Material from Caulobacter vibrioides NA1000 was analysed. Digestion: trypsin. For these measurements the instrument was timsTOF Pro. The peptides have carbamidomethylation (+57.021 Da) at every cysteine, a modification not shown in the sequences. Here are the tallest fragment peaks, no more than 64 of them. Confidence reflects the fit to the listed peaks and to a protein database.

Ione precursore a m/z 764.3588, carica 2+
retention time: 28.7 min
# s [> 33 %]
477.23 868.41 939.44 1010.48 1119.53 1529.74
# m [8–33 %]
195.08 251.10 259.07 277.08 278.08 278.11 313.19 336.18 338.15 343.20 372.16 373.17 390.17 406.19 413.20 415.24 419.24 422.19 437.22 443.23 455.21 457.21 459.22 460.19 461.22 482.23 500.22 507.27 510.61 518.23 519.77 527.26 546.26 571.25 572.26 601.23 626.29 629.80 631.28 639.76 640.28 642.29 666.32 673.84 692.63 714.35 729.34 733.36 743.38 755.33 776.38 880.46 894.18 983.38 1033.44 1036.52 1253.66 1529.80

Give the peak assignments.
477.23: y4+, 755.33: y6+, 868.41: y7+, 939.44: y8+, 1010.48: y9+, 277.08: b2+, 390.17: b3+, 518.23: b4+, 373.17: y3-NH3+, 459.22: y4-H2O+, 461.22: y8-H2O++, 259.07: b2-H2O+, 372.16: b3-H2O+, 500.22: b4-H2O+, 571.25: b5-H2O+, 642.29: b6-H2O+, 251.10: int(YS)

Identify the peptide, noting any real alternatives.
EM[Oxidation]LQAAIDYSQDK
Confidence: 0.99